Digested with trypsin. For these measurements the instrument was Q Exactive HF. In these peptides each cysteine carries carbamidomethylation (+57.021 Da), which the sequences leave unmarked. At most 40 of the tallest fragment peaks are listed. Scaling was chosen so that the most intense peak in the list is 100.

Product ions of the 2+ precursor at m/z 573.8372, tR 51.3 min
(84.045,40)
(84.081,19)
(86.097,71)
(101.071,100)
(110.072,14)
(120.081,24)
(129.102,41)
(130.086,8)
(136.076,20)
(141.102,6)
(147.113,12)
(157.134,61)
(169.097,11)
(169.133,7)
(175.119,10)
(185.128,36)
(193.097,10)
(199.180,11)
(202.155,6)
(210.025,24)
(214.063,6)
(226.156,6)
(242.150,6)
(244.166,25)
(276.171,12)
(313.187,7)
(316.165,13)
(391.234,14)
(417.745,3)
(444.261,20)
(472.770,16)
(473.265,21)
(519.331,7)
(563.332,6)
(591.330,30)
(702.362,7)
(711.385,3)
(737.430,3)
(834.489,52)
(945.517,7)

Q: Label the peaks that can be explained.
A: 101.071 (imm(Q)) | 86.097 (imm(L/I)) | 157.134 (a2) | 834.489 (y7) | 129.102 (y1-H2O) | 84.045 (imm(Q-NH3)) | 185.128 (b2) | 591.330 (internal PAFKF) | 244.166 (y2) | 120.081 (imm(F)) | 473.265 (y8-NH3++) | 444.261 (internal PAFK) | 84.081 (imm(K-NH3)) | 391.234 (y3) | 316.165 (internal PAF) | 276.171 (internal FK) | 147.113 (y1) | 169.097 (internal PA) | 130.086 (y1-NH3) | 945.517 (y8-NH3) | 519.331 (y4) | 313.187 (b3) | 242.150 (internal LQ) | 141.102 (internal PA-CO) | 226.156 (y2-H2O) | 737.430 (y6) | 417.745 (y7++)

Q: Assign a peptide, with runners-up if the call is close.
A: ALQPAFKFPK 0.99

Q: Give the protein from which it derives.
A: KY-like immunoglobulin-like domain-containing protein (DPMN_098605, A0A9D4LCH7), residues 119 to 128.

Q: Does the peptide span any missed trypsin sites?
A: 1 altogether: after K7.

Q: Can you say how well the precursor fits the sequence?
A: We calculate m/z 573.8371, so the error is +0.1 ppm.

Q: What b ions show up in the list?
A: b2 and b3.